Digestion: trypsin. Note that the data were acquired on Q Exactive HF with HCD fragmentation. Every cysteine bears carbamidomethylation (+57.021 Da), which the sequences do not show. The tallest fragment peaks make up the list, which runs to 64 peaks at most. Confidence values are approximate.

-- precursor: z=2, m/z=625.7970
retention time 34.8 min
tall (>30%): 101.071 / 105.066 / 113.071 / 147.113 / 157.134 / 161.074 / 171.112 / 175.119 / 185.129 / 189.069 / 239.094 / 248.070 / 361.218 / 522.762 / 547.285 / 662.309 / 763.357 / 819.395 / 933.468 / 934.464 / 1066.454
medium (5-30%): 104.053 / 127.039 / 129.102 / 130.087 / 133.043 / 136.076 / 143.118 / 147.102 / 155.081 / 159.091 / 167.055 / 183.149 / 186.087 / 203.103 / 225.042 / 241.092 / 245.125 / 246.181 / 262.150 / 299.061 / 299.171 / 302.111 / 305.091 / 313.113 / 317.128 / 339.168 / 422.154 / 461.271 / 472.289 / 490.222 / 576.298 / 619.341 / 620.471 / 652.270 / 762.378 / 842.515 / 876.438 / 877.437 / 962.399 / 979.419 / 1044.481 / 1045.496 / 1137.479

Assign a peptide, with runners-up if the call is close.
LASCGWDNTVK (0.99)

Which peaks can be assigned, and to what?
147.113 -> y1 | 246.181 -> y2 | 461.271 -> y4 | 576.298 -> y5 | 762.378 -> y6 | 819.395 -> y7 | 979.419 -> y8 | 490.222 -> y8 2+ | 1066.454 -> y9 | 1137.479 -> y10 | 185.129 -> b2 | 129.102 -> y1-H2O | 130.087 -> y1-NH3 | 962.399 -> y8-NH3 | 157.134 -> a2 | 305.091 -> int(SCG) | 133.043 -> Imm-C(cam) | 159.091 -> Imm-W
Further peaks fit a co-eluting peptide: GMQGLTDADVSR (2+, m/z 625.30): 175.119 -> y1 | 189.069 -> b2 | 262.150 -> y2 | 317.128 -> b3 | 361.218 -> y3 | 547.285 -> y5 | 662.309 -> y6 | 763.357 -> y7 | 876.438 -> y8 | 933.468 -> y9